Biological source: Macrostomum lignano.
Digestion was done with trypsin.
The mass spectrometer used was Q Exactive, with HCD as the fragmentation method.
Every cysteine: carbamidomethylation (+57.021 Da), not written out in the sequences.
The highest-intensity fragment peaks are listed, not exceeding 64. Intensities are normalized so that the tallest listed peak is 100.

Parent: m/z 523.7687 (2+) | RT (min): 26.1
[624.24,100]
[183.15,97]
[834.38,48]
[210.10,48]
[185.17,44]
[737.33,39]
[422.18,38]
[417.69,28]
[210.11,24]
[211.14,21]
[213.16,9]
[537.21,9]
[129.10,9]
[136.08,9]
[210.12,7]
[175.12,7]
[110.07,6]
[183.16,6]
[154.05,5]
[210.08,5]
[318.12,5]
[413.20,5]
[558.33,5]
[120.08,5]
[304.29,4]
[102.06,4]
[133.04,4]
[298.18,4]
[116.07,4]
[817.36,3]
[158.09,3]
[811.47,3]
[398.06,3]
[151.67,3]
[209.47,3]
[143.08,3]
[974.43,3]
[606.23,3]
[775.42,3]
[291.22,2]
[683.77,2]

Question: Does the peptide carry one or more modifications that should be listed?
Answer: None.

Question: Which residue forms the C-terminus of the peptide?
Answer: Arginine (R).

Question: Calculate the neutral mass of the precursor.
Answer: The calculation (m/z − 1.00728) × 2 returns 1045.523 Da.

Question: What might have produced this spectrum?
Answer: VLPISDSCR
Match probability: 99%

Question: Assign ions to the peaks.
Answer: imm(C(cam)) 133.04 | y1-NH3 158.09 | y1 175.12 | int(LP-CO) 183.15 | a2 185.17 | int(LP) 211.14 | b2 213.16 | int(PIS) 298.18 | y2-NH3 318.12 | int(PISD) 413.20 | y7++ 417.69 | y3 422.18 | y4 537.21 | y5-H2O 606.23 | y5 624.24 | y6 737.33 | y7-NH3 817.36 | y7 834.38

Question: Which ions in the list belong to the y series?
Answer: y1, y3, y4, y5, y6 and y7.

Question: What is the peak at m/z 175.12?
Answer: m/z 175.12 is y1: the last residue (R), charge 1+.